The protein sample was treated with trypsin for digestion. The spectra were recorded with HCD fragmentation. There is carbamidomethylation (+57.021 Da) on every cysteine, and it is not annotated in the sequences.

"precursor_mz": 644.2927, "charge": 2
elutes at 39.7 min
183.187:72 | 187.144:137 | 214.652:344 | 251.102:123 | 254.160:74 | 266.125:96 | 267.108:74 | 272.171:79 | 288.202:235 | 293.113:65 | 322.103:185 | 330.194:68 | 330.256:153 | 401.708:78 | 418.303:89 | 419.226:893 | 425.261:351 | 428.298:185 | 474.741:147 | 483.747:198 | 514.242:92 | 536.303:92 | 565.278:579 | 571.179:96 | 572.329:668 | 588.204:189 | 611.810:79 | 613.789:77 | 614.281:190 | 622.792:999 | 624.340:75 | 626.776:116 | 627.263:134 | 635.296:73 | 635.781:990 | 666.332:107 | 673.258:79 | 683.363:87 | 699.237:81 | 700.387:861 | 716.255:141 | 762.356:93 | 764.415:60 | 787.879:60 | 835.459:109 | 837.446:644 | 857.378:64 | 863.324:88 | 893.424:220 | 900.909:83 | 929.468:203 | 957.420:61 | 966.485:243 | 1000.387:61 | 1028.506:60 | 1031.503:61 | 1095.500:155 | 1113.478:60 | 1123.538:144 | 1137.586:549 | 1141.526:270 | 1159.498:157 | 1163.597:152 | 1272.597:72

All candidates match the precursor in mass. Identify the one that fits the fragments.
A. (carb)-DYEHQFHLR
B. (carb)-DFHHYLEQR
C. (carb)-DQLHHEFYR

(carb)-DYEHQFHLR, labeled A. Matching the b and y ions to the spectrum gives 15 for A, 2 for B and 3 for C.

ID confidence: 0.99
Annotation:
288.202: y2+ +LR
425.261: y3+ +H
572.329: y4+ +F
700.387: y5+ +Q
837.446: y6+ +H
419.226: y6++
966.485: y7+ +E
483.747: y7++
565.278: y8++ +Y
322.103: b2+ +(carb)-DY
588.204: b4+ +EH
716.255: b5+ +Q
863.324: b6+ +F
1000.387: b7+ +H
1113.478: b8+ +L
683.363: y5-NH3+
474.741: y7-H2O++
699.237: b5-NH3+
635.296: prec-H2O++
635.781: prec-NH3++
266.125: internal HQ
267.108: internal EH
293.113: internal YE